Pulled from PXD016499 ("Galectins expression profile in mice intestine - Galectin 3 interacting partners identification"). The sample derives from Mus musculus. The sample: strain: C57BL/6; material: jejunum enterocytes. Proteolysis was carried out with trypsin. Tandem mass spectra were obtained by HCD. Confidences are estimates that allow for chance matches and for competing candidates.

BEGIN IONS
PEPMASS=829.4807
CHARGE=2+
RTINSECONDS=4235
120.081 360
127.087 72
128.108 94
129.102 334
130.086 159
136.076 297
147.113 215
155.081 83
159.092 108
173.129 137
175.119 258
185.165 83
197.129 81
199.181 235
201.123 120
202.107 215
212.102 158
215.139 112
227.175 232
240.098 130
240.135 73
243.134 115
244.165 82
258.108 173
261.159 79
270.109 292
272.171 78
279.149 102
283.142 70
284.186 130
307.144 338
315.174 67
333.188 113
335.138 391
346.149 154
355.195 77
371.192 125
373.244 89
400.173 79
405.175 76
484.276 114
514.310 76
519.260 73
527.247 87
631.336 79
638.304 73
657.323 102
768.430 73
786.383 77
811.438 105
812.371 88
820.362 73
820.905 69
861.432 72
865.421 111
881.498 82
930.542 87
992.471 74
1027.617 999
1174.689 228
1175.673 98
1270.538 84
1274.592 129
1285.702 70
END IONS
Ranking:
1. ILEQFPGGSIDLLKK 0.90
Mods: none
Formula: C77H128N18O22
Share of listed intensity explained: 37%
Backbone bonds with an ion: 4 of 14
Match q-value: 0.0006
From protein: Ethylmalonyl-CoA decarboxylase (Echdc1, Q9D9V3)
Protein positions: 61-75
Precursor neutral mass: 1656.947 Da
Order taken from the database: E3-Q4, P6-K14
Assignments: 120.081 immonium F, 129.102 y1-18, 130.086 y1-17, 147.113 y1, 199.181 a2, 212.102 internal PGG, 227.175 b2, 371.192 internal LEQ, 405.175 internal EQF, 484.276 b4, 514.310 y10^2, 527.247 internal PGGSID, 1027.617 y10, 1174.689 y11, 1285.702 y12-17